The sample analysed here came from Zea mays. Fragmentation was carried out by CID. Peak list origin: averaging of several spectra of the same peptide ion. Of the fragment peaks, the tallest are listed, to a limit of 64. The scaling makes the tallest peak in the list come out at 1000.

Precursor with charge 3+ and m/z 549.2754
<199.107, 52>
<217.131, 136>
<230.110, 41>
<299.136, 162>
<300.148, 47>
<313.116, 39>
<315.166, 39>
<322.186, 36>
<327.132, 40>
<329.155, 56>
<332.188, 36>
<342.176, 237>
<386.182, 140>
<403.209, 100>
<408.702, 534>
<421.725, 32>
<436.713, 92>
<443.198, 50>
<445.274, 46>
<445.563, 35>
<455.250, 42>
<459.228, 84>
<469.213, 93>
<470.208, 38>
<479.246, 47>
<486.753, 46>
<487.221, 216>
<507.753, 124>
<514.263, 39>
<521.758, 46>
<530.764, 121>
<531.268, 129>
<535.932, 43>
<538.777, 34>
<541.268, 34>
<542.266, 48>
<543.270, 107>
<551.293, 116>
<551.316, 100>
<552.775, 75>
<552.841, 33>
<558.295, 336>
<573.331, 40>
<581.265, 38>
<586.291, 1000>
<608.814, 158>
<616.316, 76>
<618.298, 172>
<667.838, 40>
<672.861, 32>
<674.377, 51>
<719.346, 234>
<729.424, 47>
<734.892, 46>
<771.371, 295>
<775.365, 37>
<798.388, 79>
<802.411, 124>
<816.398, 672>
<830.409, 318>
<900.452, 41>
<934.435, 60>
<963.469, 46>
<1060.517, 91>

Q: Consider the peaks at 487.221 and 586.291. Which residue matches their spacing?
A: The gap amounts to 99.070; the matching residue is valine (V) at residue mass 99.068.

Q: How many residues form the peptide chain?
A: 15 amino acid residues.

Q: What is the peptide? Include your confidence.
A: RGDGTVPFPTSQPMR
Conf.: 99%
Alternative assignments: none close

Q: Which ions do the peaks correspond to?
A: PT internal = 199.107, b3+ = 329.155, b7++ = 342.176, y3+ = 403.209, y7++ = 408.702, a5+ = 459.228, b5-H2O+ = 469.213, b5-H2O+ isotope = 470.208, b5+ = 487.221, y9-H2O++ = 521.758, y9++ = 530.764, y4+ = 531.268, precursor-H2O+++ = 543.270, a6+ = 558.295, b6+ = 586.291, y5+ = 618.298, y6+ = 719.346, y7-H2O+ = 798.388, a8+ = 802.411, y7+ = 816.398, b8+ = 830.409, y8+ = 963.469, y9+ = 1060.517

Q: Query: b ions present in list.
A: b3, b5, b6, b7 and b8.

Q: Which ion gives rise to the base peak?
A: Peak at m/z 586.291, assigned b6+: the first 6 residues (RGDGTV), charge 1+.

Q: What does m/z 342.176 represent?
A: m/z 342.176 = b7++; the first 7 residues (RGDGTVP), charge 2+.